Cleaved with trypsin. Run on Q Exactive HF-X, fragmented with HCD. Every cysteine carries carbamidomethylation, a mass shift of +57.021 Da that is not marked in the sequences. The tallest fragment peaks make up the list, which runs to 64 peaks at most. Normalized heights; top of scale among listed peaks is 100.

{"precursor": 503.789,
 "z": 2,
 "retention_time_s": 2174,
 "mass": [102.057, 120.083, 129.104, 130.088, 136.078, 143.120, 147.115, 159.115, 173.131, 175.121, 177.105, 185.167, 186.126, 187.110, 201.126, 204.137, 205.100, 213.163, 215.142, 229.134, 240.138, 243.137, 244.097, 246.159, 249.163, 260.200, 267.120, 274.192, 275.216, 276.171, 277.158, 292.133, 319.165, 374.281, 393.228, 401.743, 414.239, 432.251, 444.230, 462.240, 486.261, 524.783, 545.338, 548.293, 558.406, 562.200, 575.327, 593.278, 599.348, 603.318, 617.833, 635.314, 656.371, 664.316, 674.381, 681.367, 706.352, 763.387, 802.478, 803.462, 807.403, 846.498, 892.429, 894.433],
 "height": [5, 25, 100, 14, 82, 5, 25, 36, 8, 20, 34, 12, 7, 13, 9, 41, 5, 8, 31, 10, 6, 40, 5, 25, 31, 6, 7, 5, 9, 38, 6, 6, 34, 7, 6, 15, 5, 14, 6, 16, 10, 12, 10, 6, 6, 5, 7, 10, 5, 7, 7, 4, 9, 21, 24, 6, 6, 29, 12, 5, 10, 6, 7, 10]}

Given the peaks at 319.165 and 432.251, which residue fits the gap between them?
Peak-to-peak difference 113.086; matches leucine or isoleucine (L/I), residue mass 113.084.

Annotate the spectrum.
{"147.115": "y1 +K", "204.137": "y2 +G", "319.165": "y3 +N(deam)", "432.251": "y4 +L", "545.338": "y5 +I", "674.381": "y6 +E", "802.478": "y7 +K", "401.743": "y7²⁺", "205.100": "b2 +GF", "462.240": "b4 +KE", "575.327": "b5 +I", "129.104": "y1-H2O", "130.088": "y1-NH3", "186.126": "y2-H2O", "187.110": "y2-NH3", "414.239": "y4-H2O", "656.371": "y6-H2O", "393.228": "y7-NH3²⁺", "444.230": "b4-H2O", "177.105": "a2", "102.057": "E immonium", "120.083": "F immonium"}

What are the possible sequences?
GFKEILN(deam)GK
Probability correct: 99%

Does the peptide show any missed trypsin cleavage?
1, located after K3.

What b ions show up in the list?
b2, b4 and b5.

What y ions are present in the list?
y1, y2, y3, y4, y5, y6 and y7.